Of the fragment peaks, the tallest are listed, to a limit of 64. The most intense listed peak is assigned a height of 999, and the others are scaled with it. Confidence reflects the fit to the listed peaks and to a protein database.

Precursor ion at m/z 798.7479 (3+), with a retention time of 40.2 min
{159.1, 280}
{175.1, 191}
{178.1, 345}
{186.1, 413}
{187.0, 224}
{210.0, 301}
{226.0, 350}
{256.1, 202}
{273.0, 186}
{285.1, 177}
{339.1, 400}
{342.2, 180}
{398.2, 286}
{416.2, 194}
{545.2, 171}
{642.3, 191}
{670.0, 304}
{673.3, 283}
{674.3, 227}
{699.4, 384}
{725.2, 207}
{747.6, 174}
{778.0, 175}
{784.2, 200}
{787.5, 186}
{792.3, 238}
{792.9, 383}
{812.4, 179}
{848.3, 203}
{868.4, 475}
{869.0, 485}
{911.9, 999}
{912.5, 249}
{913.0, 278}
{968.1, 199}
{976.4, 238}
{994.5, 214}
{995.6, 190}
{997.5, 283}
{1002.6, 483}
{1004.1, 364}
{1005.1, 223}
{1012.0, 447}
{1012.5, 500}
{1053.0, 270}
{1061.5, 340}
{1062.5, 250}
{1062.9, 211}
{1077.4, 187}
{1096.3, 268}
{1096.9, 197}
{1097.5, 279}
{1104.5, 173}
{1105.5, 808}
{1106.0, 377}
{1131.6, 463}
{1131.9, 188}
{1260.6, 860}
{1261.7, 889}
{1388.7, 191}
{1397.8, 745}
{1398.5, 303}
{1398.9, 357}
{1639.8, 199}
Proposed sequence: K[+57.0215]SVAESPQLHEEESLKEQLR (confidence 55%) / [+57.0215]-KSVAESPQLHEEESLKEQLR (confidence 35%)
Same sequence; the site is what is uncertain.
Ion assignments for the first candidate: y1 (175.1), b2-17 (256.1), b2 (273.0), y3-18 (398.2), y3 (416.2), y4 (545.2), b6-17 (642.3), y5 (673.3), y11(2+) (699.4), precursor-18(3+) (792.9), y14(2+) (868.4), y15(2+) (911.9), y16(2+) (976.4), b9 (997.5), y8 (1002.6), y17(2+) (1012.5), y18(2+) (1061.5), y19(2+) (1105.5), y9 (1131.6), y10 (1260.6), y11 (1397.8)

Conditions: Cleavage enzyme: trypsin. Fragmentation technique: HCD. Fragment tolerance: 0.5 m/z.